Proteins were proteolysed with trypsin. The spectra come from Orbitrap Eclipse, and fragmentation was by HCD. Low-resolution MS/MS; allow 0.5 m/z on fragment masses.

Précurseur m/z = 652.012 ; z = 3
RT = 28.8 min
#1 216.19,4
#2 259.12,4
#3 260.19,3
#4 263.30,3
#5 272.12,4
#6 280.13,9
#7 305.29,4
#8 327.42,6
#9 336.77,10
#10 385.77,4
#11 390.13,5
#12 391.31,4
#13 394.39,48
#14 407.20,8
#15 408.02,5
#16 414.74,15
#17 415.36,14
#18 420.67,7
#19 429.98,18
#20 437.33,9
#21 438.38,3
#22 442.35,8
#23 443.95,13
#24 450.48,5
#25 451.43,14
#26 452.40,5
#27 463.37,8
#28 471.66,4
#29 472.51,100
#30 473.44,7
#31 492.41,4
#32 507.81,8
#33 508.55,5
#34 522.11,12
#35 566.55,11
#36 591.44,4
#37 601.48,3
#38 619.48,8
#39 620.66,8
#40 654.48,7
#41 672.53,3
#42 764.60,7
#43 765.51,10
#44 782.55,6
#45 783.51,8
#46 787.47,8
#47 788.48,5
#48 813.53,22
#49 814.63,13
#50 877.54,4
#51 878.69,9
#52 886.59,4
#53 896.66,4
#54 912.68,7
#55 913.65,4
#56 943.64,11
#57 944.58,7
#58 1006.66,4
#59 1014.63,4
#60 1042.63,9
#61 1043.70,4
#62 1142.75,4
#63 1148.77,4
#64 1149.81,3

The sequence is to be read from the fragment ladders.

The precursor m/z of 652.012 at charge 3+ translates to a neutral mass of 1953.014 Da.

Reading the y ions from the C-terminus, with water plus a proton (19.018) as the start:
y1 451.43: +432.41 = K(+304.21)
y2 566.55: +115.12 = D
y4 813.53: +246.98 = maybe C(+57.02) + S; order not shown
y5 912.68: +99.15 = V
Between the last y ion and the whole peptide (MH+): 1041.34 = a stretch that the mass alone does not identify

b series, read from the N-terminus, beginning at a proton (1.007):
b1 442.35: +441.34 = H with the terminal +304.21
b3 672.53: +230.18 = maybe D + D, or E + T, or M + V; order not shown
b4 787.47: +114.94 = D
b5 886.59: +99.12 = V
b6 943.64: +57.05 = G
b7 1042.63: +98.99 = V

From these steps alone: (+304.21)-H[230.18 Da]DVGVV[246.98 Da]DK(+304.21).

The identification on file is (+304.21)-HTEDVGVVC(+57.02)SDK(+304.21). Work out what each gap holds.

Gap 230.18 -> TE (230.090)
Gap 246.98 -> C(+57.02)S (247.063)
Its calculated mass is 1953.012 Da, and the precursor gives 1953.014.

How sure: 99%
Marked peaks: 327.42 y(3)(2+), 336.77 b(3)(2+), 394.39 b(4)(2+), 442.35 b(1), 443.95 b(5)(2+), 451.43 y(1), 452.40 y(1) 13C, 463.37 b(6)-H2O(2+), 472.51 b(6)(2+), 522.11 b(7)(2+), 566.55 y(2), 654.48 b(3)-H2O, 672.53 b(3), 787.47 b(4), 788.48 b(4) 13C, 813.53 y(4), 814.63 y(4) 13C, 886.59 b(5), 912.68 y(5), 913.65 y(5) 13C, 943.64 b(6), 944.58 b(6) 13C, 1042.63 b(7), 1043.70 b(7) 13C